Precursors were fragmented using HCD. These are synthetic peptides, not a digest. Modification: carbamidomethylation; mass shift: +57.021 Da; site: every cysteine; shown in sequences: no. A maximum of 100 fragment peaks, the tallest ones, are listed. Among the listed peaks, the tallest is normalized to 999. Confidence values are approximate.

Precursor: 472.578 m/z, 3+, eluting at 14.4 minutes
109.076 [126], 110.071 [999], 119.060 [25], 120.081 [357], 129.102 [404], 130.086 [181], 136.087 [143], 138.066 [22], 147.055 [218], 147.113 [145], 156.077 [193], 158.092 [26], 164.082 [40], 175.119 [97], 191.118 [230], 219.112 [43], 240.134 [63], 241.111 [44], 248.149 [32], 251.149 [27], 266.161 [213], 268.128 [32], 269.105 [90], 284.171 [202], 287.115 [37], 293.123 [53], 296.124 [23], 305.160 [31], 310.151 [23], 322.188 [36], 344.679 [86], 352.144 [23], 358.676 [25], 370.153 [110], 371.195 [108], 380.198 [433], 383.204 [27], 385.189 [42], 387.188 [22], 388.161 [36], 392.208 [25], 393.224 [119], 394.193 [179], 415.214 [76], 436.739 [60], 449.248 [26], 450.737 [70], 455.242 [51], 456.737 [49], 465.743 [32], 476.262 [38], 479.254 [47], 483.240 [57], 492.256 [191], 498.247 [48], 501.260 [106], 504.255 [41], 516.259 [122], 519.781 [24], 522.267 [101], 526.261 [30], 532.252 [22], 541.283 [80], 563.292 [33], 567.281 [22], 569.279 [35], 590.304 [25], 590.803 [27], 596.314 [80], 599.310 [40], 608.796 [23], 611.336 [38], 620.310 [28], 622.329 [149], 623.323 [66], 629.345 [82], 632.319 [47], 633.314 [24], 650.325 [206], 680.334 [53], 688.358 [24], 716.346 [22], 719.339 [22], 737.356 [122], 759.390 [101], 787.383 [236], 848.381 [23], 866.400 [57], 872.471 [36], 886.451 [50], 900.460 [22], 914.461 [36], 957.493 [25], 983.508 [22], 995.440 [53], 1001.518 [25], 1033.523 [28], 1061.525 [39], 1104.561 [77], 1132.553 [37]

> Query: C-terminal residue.
The residue is lysine (K).

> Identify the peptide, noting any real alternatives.
AFTRSSHLTMHK (near certain, 99%)

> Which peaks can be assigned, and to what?
imm H 110.071 | imm F 120.081 | y1-H2O 129.102 | y1-NH3 130.086 | y1 147.113 | a2 191.118 | b2 219.112 | internal MH-CO 241.111 | internal HL 251.149 | y2-H2O 266.161 | internal MH 269.105 | y2 284.171 | internal TMH-H2O 352.144 | internal TMH 370.153 | b7-H2O^2+ 385.189 | b7^2+ 394.193 | y3 415.214 | b8^2+ 450.737 | b4 476.262 | internal HLTM 483.240 | b9-H2O^2+ 492.256 | y4-H2O 498.247 | b9^2+ 501.260 | y4 516.259 | b5 563.292 | y10-H2O^2+ 590.304 | y10-NH3^2+ 590.803 | y10^2+ 599.310 | y5-H2O 611.336 | a6 622.329 | y5 629.345 | b6-H2O 632.319 | b6 650.325 | a7 759.390 | b7 787.383 | a8 872.471 | b8 900.460 | b9-H2O 983.508 | b9 1001.518 | a10 1104.561 | b10 1132.553

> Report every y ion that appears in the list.
y1, y2, y3, y4, y5 and y10.